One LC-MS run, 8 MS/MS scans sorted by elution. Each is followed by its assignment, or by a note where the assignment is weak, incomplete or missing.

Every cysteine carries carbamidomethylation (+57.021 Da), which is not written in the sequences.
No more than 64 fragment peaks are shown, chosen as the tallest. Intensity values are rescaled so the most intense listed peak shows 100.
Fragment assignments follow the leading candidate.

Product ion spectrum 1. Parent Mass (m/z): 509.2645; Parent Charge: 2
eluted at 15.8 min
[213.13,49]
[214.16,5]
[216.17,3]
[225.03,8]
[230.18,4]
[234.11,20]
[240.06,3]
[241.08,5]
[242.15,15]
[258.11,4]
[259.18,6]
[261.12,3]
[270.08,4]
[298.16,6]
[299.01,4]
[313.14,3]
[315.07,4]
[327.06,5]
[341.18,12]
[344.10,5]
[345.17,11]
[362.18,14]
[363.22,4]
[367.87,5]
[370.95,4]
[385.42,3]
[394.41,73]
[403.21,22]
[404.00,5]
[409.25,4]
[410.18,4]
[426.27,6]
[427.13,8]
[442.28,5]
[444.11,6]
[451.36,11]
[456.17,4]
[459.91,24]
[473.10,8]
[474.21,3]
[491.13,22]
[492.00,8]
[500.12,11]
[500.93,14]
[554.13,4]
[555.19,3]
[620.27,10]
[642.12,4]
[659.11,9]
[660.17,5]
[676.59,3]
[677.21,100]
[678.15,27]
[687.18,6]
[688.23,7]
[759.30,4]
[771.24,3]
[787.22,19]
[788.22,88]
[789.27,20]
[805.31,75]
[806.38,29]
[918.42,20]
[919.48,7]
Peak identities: {"y2 +SK": 234.11, "y3 +Q": 362.18, "y4 +E": 491.13, "y5 +E": 620.27, "y6 +G": 677.21, "y7 +Q": 805.31, "y7(2+)": 403.21, "y8 +L": 918.42, "y8(2+)": 459.91, "b2 +VL": 213.13, "b3 +Q": 341.18, "y2-H2O": 216.17, "y3-H2O": 344.10, "y3-NH3": 345.17, "a3": 313.14, "parent-H2O(2+)": 500.12, "y3 13C": 363.22, "y4 13C": 492.00, "y6 13C": 678.15, "y7 13C": 806.38, "y8 13C": 919.48}
Suggested sequence: VLQGEEQSK (prob. 0.99)

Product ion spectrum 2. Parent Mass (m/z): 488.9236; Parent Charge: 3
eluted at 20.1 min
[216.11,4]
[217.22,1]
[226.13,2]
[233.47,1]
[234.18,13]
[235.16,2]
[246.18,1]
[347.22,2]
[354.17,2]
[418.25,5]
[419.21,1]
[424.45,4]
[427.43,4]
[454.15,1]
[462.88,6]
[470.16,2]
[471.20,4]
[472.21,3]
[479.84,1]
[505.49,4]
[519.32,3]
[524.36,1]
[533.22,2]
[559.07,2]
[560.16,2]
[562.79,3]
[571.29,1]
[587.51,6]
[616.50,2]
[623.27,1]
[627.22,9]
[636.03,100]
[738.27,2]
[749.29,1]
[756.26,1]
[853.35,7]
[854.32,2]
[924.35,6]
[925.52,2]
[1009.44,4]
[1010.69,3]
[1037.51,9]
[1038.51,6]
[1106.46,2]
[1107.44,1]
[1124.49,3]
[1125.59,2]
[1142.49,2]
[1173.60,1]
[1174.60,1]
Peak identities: {"y2 +SK": 234.18, "y3 +L": 347.22, "y4 +A": 418.25, "y10(2+)": 559.07, "y11(2+) +G": 587.51, "y12(2+) +P": 636.03, "y12(3+)": 424.45, "y2-H2O": 216.11, "y12-H2O(2+) or y12-NH3(2+)": 627.22, "y4 13C": 419.21}
Suggested sequence: GHPGAQIRDDALSK (prob. 0.99)

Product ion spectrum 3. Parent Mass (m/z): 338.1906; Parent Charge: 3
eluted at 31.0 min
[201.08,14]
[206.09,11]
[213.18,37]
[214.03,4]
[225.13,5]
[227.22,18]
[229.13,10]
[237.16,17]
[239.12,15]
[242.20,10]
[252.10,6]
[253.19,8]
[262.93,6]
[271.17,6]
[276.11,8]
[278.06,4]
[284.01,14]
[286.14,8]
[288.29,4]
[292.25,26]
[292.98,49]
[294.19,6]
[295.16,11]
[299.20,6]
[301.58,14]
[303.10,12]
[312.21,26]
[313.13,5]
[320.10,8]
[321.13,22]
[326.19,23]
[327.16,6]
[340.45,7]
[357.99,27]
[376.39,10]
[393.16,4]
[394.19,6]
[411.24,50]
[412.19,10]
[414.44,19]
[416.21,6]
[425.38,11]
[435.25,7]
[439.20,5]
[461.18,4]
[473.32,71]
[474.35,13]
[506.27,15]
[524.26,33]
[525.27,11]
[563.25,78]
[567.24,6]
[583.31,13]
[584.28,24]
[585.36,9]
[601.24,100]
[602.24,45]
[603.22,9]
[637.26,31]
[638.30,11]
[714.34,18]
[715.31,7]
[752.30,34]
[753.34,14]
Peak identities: {"y2 +HR": 312.21, "y3 +V": 411.24, "y3(2+)": 206.09, "y4 +I": 524.26, "y5 +L": 637.26, "y5(3+)": 213.18, "y6 +D": 752.30, "y7(2+) +P": 425.38, "y7(3+)": 284.01, "b5(2+)": 301.58, "y3-H2O": 393.16, "y3-NH3": 394.19, "b3-H2O": 357.99, "y3 13C": 412.19, "y4 13C": 525.27, "y5 13C": 638.30, "y6 13C": 753.34}
Suggested sequence: YPDLIVHR (prob. 0.99)

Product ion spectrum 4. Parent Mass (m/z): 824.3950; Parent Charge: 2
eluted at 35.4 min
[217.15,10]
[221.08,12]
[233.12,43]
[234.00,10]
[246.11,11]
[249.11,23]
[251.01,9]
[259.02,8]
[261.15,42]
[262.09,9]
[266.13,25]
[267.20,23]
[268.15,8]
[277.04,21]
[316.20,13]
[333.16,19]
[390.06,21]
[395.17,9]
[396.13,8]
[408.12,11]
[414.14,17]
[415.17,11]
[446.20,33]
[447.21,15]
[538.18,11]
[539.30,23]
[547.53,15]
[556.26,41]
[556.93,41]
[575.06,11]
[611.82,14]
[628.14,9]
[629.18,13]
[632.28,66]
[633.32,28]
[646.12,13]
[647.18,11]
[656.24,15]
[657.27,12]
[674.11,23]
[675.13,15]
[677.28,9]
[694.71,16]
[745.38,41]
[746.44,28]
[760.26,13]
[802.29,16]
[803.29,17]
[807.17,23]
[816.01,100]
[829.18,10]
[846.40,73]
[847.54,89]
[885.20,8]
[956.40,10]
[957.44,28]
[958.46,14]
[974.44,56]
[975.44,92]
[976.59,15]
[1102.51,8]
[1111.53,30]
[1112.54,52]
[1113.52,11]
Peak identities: {"y2 +AR": 246.11, "y3 +S": 333.16, "y4 +L": 446.20, "y6 +GE": 632.28, "y7 +L": 745.38, "y8 +T": 846.40, "y9 +Q": 974.44, "y10 +H": 1111.53, "y10(2+)": 556.26, "b2 +EM": 261.15, "b3 +F": 408.12, "b5 +EH": 674.11, "b6 +Q": 802.29, "y9-NH3": 957.44, "b3-H2O": 390.06, "b5-H2O": 656.24, "b7-H2O": 885.20, "a2": 233.12, "a5": 646.12, "y6 13C": 633.32, "y9-NH3 13C": 958.46}
Suggested sequence: EMFEHQTLGELSAR (prob. 0.99)

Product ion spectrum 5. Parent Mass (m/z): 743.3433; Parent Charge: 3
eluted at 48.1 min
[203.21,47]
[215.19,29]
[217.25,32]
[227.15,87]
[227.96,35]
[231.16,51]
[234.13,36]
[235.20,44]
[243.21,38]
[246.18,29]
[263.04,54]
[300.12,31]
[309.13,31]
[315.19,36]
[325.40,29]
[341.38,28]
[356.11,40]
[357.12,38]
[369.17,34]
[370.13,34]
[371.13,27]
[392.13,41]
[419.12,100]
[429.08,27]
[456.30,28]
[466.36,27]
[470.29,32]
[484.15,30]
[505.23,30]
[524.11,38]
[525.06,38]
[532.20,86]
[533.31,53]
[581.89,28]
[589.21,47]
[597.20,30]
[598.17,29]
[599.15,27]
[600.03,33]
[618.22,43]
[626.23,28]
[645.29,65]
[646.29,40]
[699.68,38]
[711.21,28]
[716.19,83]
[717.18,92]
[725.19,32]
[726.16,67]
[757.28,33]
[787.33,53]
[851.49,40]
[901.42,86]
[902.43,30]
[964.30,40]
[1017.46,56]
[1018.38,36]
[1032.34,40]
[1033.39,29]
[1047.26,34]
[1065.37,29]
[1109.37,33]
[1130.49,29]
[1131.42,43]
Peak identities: {"y2 +SK": 234.13, "y4 +NA": 419.12, "y5 +I": 532.20, "y6 +L": 645.29, "y7 +A": 716.19, "y8 +A": 787.33, "y9 +N": 901.42, "y12(2+) +SMM": 626.23, "b10": 1065.37, "b14(2+)": 757.28, "y10 or b20-H2O(2+)": 1032.34, "y9 13C": 902.43}
Suggested sequence: EPGANM[Oxidation]FTNSMMNAALINASK (prob. 0.95)

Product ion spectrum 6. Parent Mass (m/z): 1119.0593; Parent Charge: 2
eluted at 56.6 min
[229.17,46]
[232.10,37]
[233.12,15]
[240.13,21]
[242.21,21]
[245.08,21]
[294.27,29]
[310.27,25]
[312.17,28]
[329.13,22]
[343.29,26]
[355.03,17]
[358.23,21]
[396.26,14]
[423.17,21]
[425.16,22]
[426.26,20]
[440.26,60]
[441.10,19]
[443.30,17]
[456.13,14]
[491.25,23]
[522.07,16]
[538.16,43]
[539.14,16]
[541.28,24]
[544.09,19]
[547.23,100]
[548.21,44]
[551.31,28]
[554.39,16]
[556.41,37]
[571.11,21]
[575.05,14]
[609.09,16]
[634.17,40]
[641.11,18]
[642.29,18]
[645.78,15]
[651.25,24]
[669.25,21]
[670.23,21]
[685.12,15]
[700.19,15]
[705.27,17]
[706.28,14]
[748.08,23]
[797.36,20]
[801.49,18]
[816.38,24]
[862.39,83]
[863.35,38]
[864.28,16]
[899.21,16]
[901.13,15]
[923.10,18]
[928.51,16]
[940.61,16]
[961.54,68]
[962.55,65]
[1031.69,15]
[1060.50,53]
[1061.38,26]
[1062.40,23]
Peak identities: {"y2 +GR": 232.10, "y5 +PFA": 547.23, "y6 +S": 634.17, "y8 +NN": 862.39, "y9 +V": 961.54, "y10 +V": 1060.50, "b2 +ID": 229.17, "b3 +E": 358.23, "b5 +PT": 556.41, "b6 +L": 669.25, "b7 +Q": 797.36, "b8 +M": 928.51, "b5-H2O": 538.16, "b6-H2O": 651.25, "b5-H2O 13C": 539.14, "y5 13C": 548.21, "y8 13C": 863.35, "y10 13C": 1061.38}
Suggested sequence: IDEPTLQMTFVVNNSPFAGR with an M+1 precursor (prob. 0.90)

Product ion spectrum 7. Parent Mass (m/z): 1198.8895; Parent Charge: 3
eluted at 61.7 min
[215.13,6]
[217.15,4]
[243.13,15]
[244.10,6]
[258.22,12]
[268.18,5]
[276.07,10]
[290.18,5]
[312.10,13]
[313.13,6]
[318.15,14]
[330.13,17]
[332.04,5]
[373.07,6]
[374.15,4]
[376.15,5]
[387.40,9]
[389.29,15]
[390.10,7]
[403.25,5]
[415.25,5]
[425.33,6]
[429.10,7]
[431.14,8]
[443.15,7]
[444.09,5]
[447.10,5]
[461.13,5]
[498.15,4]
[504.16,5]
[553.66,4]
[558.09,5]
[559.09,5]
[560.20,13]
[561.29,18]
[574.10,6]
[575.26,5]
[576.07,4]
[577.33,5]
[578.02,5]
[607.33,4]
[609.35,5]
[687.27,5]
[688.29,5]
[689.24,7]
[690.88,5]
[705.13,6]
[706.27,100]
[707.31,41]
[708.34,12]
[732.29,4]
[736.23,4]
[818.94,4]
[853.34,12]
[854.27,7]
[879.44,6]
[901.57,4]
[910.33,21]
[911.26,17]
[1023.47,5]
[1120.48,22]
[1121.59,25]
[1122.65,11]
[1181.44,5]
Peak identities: {"y2 +EK": 276.07, "y3 +L": 389.29, "y5 +GY": 609.35, "y6 +P": 706.27, "y7 +F": 853.34, "y8 +G": 910.33, "y9 +L": 1023.47, "y10 +P": 1120.48, "b2 +IE": 243.13, "b3 +S": 330.13, "b4 +L": 443.15, "y6-H2O": 688.29, "b3-H2O": 312.10, "a2": 215.13, "y6 13C": 707.31, "y7 13C": 854.27}
Suggested sequence: IESLMDEQSFEEFNQGM[Oxidation]LSENPLGFPGYLEK (prob. 0.60) or IESLM[Oxidation]DEQSFEEFNQGMLSENPLGFPGYLEK (prob. 0.30)

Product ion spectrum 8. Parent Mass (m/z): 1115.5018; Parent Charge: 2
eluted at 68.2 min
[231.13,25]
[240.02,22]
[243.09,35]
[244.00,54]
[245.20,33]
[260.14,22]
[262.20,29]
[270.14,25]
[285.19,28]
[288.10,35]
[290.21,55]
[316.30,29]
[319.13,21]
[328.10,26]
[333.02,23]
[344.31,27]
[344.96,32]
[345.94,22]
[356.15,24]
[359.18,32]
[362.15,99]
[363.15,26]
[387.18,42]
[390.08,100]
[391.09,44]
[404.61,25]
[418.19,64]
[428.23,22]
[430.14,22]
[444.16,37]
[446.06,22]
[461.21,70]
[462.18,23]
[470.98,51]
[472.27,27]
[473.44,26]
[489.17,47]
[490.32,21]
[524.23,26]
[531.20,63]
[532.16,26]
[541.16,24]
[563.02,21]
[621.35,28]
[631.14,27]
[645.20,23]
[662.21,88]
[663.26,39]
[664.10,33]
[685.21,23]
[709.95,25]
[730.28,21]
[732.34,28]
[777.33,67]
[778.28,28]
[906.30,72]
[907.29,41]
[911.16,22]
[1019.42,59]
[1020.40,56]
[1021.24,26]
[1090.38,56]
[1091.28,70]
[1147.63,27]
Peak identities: {"y2 +DR": 290.21, "y3 +Q": 418.19, "y4 +L": 531.20, "y5 +M": 662.21, "y6 +D": 777.33, "y7 +E": 906.30, "y8 +L": 1019.42, "y9 +A": 1090.38, "b4": 319.13, "b5 +A": 390.08, "b6 +V": 489.17, "y5-NH3": 645.20, "b3-H2O": 244.00, "b7-H2O": 631.14, "a5": 362.15, "a6": 461.21, "y4 13C": 532.16, "y5 13C": 663.26, "y6 13C": 778.28, "y7 13C": 907.29}
Suggested sequence: GFGGAVCTFDQALEDMLQDR (prob. 0.99)

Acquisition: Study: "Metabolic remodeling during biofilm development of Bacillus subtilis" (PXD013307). organism=Bacillus subtilis subsp. subtilis NCIB 3610 = ATCC 6051 = DSM 10. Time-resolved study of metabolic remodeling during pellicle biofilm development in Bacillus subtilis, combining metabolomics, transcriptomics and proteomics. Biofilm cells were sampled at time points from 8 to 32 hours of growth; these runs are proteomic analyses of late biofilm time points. Recorded for this sample: strain: NCIB 3610; material: pellicle biofilm cells; time: 32 h. Enzyme used for proteolysis: trypsin. The peptide ions were fragmented by HCD. MS2 resolution: low (0.5 m/z tolerance).